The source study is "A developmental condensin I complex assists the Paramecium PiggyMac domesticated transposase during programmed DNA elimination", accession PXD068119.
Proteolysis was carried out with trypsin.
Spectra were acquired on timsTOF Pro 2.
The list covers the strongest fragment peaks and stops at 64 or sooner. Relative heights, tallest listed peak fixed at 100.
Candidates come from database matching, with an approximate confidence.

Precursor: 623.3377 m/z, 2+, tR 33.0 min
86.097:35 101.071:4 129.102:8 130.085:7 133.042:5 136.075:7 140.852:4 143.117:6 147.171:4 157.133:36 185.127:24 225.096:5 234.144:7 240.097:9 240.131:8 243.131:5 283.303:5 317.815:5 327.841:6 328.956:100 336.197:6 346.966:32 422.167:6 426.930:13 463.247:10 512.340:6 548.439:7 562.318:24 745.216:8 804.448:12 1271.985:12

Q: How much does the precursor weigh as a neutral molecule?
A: (m/z − 1.00728) × 2 = 1244.661 Da.

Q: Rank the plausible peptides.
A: ALEQEIVTQSK
Confidence in the match: 0.99

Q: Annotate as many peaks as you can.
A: 86.097 -> imm L/I; 101.071 -> imm Q; 129.102 -> y1-H2O; 130.085 -> y1-NH3; 157.133 -> a2; 185.127 -> b2; 234.144 -> y2; 463.247 -> y4; 562.318 -> y5; 804.448 -> y7

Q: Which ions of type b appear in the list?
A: b2.

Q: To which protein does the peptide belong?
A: EF-hand domain-containing protein (GSPATT00020938001, A0DW68), residues 514 to 524.

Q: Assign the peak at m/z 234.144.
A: mz=234.144; ion=y2; description=the last 2 residues (SK), charge 1+

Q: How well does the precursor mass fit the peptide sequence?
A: Since the calculated m/z is 623.3379, the error works out to -0.3 ppm.